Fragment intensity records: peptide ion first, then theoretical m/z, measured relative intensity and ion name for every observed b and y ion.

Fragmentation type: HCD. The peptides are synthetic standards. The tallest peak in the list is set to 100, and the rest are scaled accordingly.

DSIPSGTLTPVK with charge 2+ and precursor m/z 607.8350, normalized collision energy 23
mass=147.113, intensity=1, label=y1
mass=203.066, intensity=4, label=b2
mass=246.181, intensity=1, label=y2
mass=316.150, intensity=7, label=b3
mass=343.234, intensity=4, label=y3
mass=413.203, intensity=1, label=b4
mass=444.282, intensity=2, label=y4
mass=450.263, intensity=100, label=y9^2
mass=500.235, intensity=1, label=b5
mass=506.806, intensity=9, label=y10^2
mass=557.366, intensity=1, label=y5
mass=658.304, intensity=1, label=b7
mass=658.413, intensity=1, label=y6
mass=715.435, intensity=2, label=y7
mass=771.388, intensity=1, label=b8
mass=802.467, intensity=4, label=y8
mass=872.436, intensity=1, label=b9
mass=899.520, intensity=73, label=y9
mass=1012.604, intensity=1, label=y10

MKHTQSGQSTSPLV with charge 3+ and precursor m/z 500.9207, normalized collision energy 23
mass=118.086, intensity=40, label=y1
mass=231.170, intensity=4, label=y2
mass=260.143, intensity=1, label=b2
mass=328.223, intensity=11, label=y3
mass=357.174, intensity=1, label=b6^2
mass=397.202, intensity=1, label=b3
mass=415.255, intensity=1, label=y4
mass=449.714, intensity=1, label=b8^2
mass=493.230, intensity=3, label=b9^2
mass=498.249, intensity=1, label=b4
mass=543.753, intensity=5, label=b10^2
mass=587.269, intensity=94, label=b11^2
mass=621.310, intensity=3, label=y12^2
mass=626.308, intensity=1, label=b5
mass=635.796, intensity=27, label=b12^2
mass=692.338, intensity=100, label=b13^2
mass=713.340, intensity=1, label=b6
mass=898.420, intensity=1, label=b8
mass=985.452, intensity=1, label=b9
mass=1086.500, intensity=1, label=b10
mass=1173.532, intensity=3, label=b11
mass=1241.612, intensity=1, label=y12

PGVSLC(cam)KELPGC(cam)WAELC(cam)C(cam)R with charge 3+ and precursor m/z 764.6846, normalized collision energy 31
mass=155.081, intensity=72, label=b2
mass=175.119, intensity=13, label=y1
mass=254.150, intensity=32, label=b3
mass=304.636, intensity=2, label=y4^2
mass=335.150, intensity=11, label=y2
mass=341.182, intensity=16, label=b4
mass=404.676, intensity=2, label=y6^2
mass=436.221, intensity=8, label=b8^2
mass=454.266, intensity=8, label=b5
mass=492.763, intensity=10, label=b9^2
mass=495.180, intensity=36, label=y3
mass=497.715, intensity=3, label=y7^2
mass=541.289, intensity=5, label=b10^2
mass=569.800, intensity=3, label=b11^2
mass=577.731, intensity=5, label=y8^2
mass=608.264, intensity=50, label=y4
mass=614.297, intensity=11, label=b6
mass=649.815, intensity=9, label=b12^2
mass=654.768, intensity=65, label=y10^2
mass=711.310, intensity=7, label=y11^2
mass=737.307, intensity=72, label=y5
mass=742.392, intensity=11, label=b7
mass=742.855, intensity=9, label=b13^2
mass=778.373, intensity=5, label=b14^2
mass=808.344, intensity=100, label=y6
mass=839.879, intensity=6, label=y13^2
mass=842.895, intensity=6, label=b15^2
mass=871.434, intensity=19, label=b8
mass=919.894, intensity=10, label=y14^2
mass=976.436, intensity=5, label=y15^2
mass=984.518, intensity=44, label=b9
mass=994.423, intensity=46, label=y7
mass=1019.952, intensity=16, label=y16^2
mass=1069.486, intensity=8, label=y17^2
mass=1097.997, intensity=16, label=y18^2
mass=1138.593, intensity=7, label=b11
mass=1154.454, intensity=12, label=y8
mass=1211.475, intensity=22, label=y9
mass=1298.623, intensity=10, label=b12
mass=1308.528, intensity=63, label=y10
mass=1421.612, intensity=7, label=y11
mass=1550.655, intensity=6, label=y12

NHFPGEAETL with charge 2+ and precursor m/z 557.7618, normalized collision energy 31
mass=132.102, intensity=31, label=y1
mass=233.150, intensity=100, label=y2
mass=252.109, intensity=32, label=b2
mass=341.651, intensity=5, label=b6^2
mass=377.169, intensity=6, label=b7^2
mass=399.178, intensity=58, label=b3
mass=682.294, intensity=26, label=b6
mass=753.331, intensity=24, label=b7

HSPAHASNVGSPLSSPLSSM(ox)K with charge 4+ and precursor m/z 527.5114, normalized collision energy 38
mass=147.113, intensity=47, label=y1
mass=225.098, intensity=52, label=b2
mass=230.110, intensity=6, label=b7^3
mass=268.125, intensity=5, label=b8^3
mass=294.148, intensity=11, label=y2
mass=301.146, intensity=17, label=b6^2
mass=301.147, intensity=17, label=b9^3
mass=339.678, intensity=44, label=y6^2
mass=344.662, intensity=4, label=b7^2
mass=381.180, intensity=11, label=y3
mass=383.194, intensity=4, label=y7^2
mass=401.683, intensity=23, label=b8^2
mass=448.221, intensity=6, label=b14^3
mass=451.217, intensity=22, label=b9^2
mass=468.212, intensity=37, label=y4
mass=479.728, intensity=41, label=b10^2
mass=523.244, intensity=100, label=b11^2
mass=571.771, intensity=10, label=b12^2
mass=572.286, intensity=7, label=y17^3
mass=581.296, intensity=22, label=y5
mass=628.313, intensity=7, label=b13^2
mass=628.316, intensity=7, label=y19^3
mass=678.349, intensity=44, label=y6
mass=688.316, intensity=6, label=b7
mass=765.381, intensity=10, label=y7
mass=852.413, intensity=16, label=y8
mass=1045.481, intensity=9, label=b11

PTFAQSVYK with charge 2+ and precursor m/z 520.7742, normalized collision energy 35
mass=147.113, intensity=69, label=y1
mass=199.108, intensity=82, label=b2
mass=310.176, intensity=59, label=y2
mass=346.176, intensity=15, label=b3
mass=409.245, intensity=11, label=y3
mass=417.213, intensity=16, label=b4
mass=472.248, intensity=7, label=y8^2
mass=496.277, intensity=36, label=y4
mass=545.272, intensity=10, label=b5
mass=624.335, intensity=25, label=y5
mass=632.304, intensity=11, label=b6
mass=695.372, intensity=57, label=y6
mass=842.441, intensity=100, label=y7
mass=943.488, intensity=90, label=y8

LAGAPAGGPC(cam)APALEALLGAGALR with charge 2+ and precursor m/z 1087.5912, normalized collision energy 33
mass=175.119, intensity=9, label=y1
mass=185.128, intensity=11, label=b2
mass=242.150, intensity=13, label=b3
mass=313.187, intensity=8, label=b4
mass=359.240, intensity=4, label=y3
mass=410.240, intensity=5, label=b5
mass=416.262, intensity=10, label=y4
mass=481.277, intensity=7, label=b6
mass=487.299, intensity=6, label=y5
mass=544.320, intensity=23, label=y6
mass=595.320, intensity=11, label=b8
mass=657.404, intensity=13, label=y7
mass=770.488, intensity=10, label=y8
mass=790.435, intensity=7, label=y16^2
mass=841.525, intensity=15, label=y9
mass=852.403, intensity=4, label=b10
mass=923.440, intensity=6, label=b11
mass=931.501, intensity=25, label=y20^2
mass=970.568, intensity=16, label=y10
mass=1083.652, intensity=8, label=y11
mass=1251.742, intensity=100, label=y13
mass=1322.779, intensity=11, label=y14
mass=1579.862, intensity=30, label=y16
mass=1636.884, intensity=14, label=y17
mass=1693.905, intensity=15, label=y18
mass=1764.943, intensity=4, label=y19
mass=1861.995, intensity=5, label=y20

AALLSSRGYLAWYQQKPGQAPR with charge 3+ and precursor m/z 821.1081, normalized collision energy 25
mass=175.119, intensity=3, label=y1
mass=256.166, intensity=9, label=b3
mass=272.172, intensity=5, label=y2
mass=343.209, intensity=5, label=y3
mass=377.222, intensity=7, label=y7^2
mass=441.251, intensity=7, label=y8^2
mass=505.281, intensity=6, label=y9^2
mass=516.795, intensity=5, label=b10^2
mass=552.314, intensity=4, label=b11^2
mass=586.812, intensity=8, label=y10^2
mass=625.342, intensity=100, label=y6
mass=645.354, intensity=3, label=b12^2
mass=679.852, intensity=8, label=y11^2
mass=699.415, intensity=3, label=b7
mass=715.370, intensity=8, label=y12^2
mass=726.885, intensity=4, label=b13^2
mass=753.437, intensity=22, label=y7
mass=771.912, intensity=3, label=y13^2
mass=790.915, intensity=3, label=b14^2
mass=854.944, intensity=6, label=b15^2
mass=881.495, intensity=20, label=y8
mass=919.500, intensity=12, label=b9
mass=1003.521, intensity=5, label=y17^2
mass=1009.554, intensity=19, label=y9
mass=1032.584, intensity=14, label=b10
mass=1047.037, intensity=7, label=y18^2
mass=1095.576, intensity=4, label=b20^2
mass=1103.621, intensity=35, label=b11
mass=1160.121, intensity=2, label=y20^2
mass=1172.617, intensity=9, label=y10
mass=1289.700, intensity=27, label=b12
mass=1452.763, intensity=16, label=b13
mass=1580.822, intensity=8, label=b14
mass=1708.881, intensity=7, label=b15

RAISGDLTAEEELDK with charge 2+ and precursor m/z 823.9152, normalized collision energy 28
mass=147.113, intensity=71, label=y1
mass=228.146, intensity=8, label=b2
mass=262.140, intensity=90, label=y2
mass=341.230, intensity=14, label=b3
mass=375.224, intensity=58, label=y3
mass=443.243, intensity=7, label=b9^2
mass=504.266, intensity=43, label=y4
mass=507.764, intensity=21, label=b10^2
mass=572.286, intensity=19, label=b11^2
mass=600.310, intensity=72, label=b6
mass=633.309, intensity=37, label=y5
mass=636.807, intensity=20, label=b12^2
mass=713.394, intensity=25, label=b7
mass=762.352, intensity=20, label=y6
mass=814.442, intensity=38, label=b8
mass=833.389, intensity=11, label=y7
mass=885.479, intensity=46, label=b9
mass=934.436, intensity=11, label=y8
mass=1014.521, intensity=63, label=b10
mass=1047.520, intensity=43, label=y9
mass=1143.564, intensity=62, label=b11
mass=1272.607, intensity=100, label=b12
mass=1306.601, intensity=10, label=y12
mass=1385.691, intensity=65, label=b13
mass=1500.718, intensity=93, label=b14

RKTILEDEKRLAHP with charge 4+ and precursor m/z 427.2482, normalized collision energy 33
mass=116.071, intensity=100, label=y1
mass=193.629, intensity=6, label=b3^2
mass=250.171, intensity=8, label=b4^2
mass=253.130, intensity=6, label=y2
mass=285.203, intensity=19, label=b2
mass=306.713, intensity=2, label=b5^2
mass=361.227, intensity=9, label=y6^2
mass=386.251, intensity=15, label=b3
mass=403.219, intensity=5, label=y10^3
mass=428.748, intensity=3, label=b7^2
mass=483.262, intensity=12, label=y8^2
mass=493.269, intensity=3, label=b8^2
mass=499.335, intensity=25, label=b4
mass=530.974, intensity=63, label=b13^3
mass=547.783, intensity=37, label=y9^2
mass=593.352, intensity=2, label=y5
mass=604.325, intensity=24, label=y10^2
mass=635.367, intensity=3, label=b10^2
mass=660.867, intensity=2, label=y11^2
mass=691.909, intensity=1, label=b11^2
mass=721.447, intensity=2, label=y6
mass=727.428, intensity=9, label=b12^2
mass=741.462, intensity=5, label=b6
mass=856.489, intensity=13, label=b7
mass=965.516, intensity=2, label=y8
mass=985.531, intensity=3, label=b8

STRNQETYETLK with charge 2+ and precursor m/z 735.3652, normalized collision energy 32
mass=147.113, intensity=100, label=y1
mass=260.197, intensity=55, label=y2
mass=361.245, intensity=40, label=y3
mass=716.332, intensity=34, label=b6
mass=817.380, intensity=43, label=b7
mass=980.443, intensity=46, label=b8
mass=1109.486, intensity=93, label=b9
mass=1210.533, intensity=100, label=b10
mass=1323.618, intensity=56, label=b11

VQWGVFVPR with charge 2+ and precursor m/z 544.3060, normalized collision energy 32
mass=175.119, intensity=3, label=y1
mass=228.134, intensity=39, label=b2
mass=259.658, intensity=1, label=y4^2
mass=272.172, intensity=10, label=y2
mass=371.240, intensity=5, label=y3
mass=414.214, intensity=2, label=b3
mass=430.742, intensity=1, label=y7^2
mass=471.235, intensity=3, label=b4
mass=494.772, intensity=1, label=y8^2
mass=518.309, intensity=20, label=y4
mass=570.303, intensity=1, label=b5
mass=617.377, intensity=6, label=y5
mass=674.398, intensity=39, label=y6
mass=860.478, intensity=100, label=y7
mass=988.536, intensity=2, label=y8

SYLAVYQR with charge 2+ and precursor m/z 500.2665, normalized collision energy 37
mass=175.119, intensity=27, label=y1
mass=251.103, intensity=53, label=b2
mass=303.178, intensity=7, label=y2
mass=364.187, intensity=13, label=b3
mass=435.224, intensity=2, label=b4
mass=466.241, intensity=30, label=y3
mass=565.309, intensity=47, label=y4
mass=636.346, intensity=100, label=y5
mass=749.430, intensity=77, label=y6
mass=912.494, intensity=1, label=y7